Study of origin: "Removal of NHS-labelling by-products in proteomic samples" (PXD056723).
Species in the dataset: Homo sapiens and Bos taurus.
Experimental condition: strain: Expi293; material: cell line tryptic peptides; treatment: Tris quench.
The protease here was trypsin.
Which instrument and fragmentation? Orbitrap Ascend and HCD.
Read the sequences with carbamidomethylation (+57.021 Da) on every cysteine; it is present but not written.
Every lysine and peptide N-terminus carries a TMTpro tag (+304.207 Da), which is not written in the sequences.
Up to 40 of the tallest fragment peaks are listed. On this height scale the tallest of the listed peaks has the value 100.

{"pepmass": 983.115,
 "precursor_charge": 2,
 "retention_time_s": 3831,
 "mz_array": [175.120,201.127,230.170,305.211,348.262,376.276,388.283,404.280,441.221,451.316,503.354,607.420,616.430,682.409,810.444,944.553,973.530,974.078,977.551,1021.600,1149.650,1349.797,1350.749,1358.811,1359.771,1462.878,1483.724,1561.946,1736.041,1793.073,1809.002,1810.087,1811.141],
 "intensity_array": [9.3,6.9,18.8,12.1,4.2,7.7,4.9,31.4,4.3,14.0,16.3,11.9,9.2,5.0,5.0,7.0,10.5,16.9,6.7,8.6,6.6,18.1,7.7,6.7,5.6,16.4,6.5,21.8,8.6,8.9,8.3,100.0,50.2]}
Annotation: {"y1": 175.120, "intact tag": 305.211, "b1": 404.280, "y2": 607.420, "b3": 616.430, "y9": 1349.797, "b10": 1358.811, "y10": 1462.878, "y11": 1561.946}
Proposed peptide: VVISLQLTAEKR [90%]
Modified residues: only the fixed ones | Elemental formula: C76[13C]14H159N19[15N]4O24 | Bond coverage: 5 of 11 | From protein: Peroxiredoxin-6 (PRDX6, P30041) | Position in protein: 163-174 | Precursor neutral mass: 1964.215 Da